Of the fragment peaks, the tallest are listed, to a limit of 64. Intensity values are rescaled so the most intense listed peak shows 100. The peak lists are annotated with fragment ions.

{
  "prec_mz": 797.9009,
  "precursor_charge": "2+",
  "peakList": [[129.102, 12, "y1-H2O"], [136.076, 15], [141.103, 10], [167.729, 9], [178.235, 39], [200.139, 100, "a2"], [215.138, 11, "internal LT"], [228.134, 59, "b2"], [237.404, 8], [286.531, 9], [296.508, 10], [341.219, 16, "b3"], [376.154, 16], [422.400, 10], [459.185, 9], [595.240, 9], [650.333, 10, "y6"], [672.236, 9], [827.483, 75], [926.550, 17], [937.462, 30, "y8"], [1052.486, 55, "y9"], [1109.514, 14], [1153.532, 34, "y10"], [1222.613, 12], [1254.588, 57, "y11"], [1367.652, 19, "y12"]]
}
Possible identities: {"NILTTN[Deamidated]TWSSELSK": 0.90}
Formula: C69H111N17O26; Theoretical neutral mass: 1593.7886 Da; Error: -0.9 ppm; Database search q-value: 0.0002

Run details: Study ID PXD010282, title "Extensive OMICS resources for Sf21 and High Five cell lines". Species listed for the study: Spodoptera frugiperda and Trichoplusia ni. The peptides come from proteins digested with trypsin. The peak lists were processed by MaxQuant, which moves fragments of known charge to their 1+ m/z.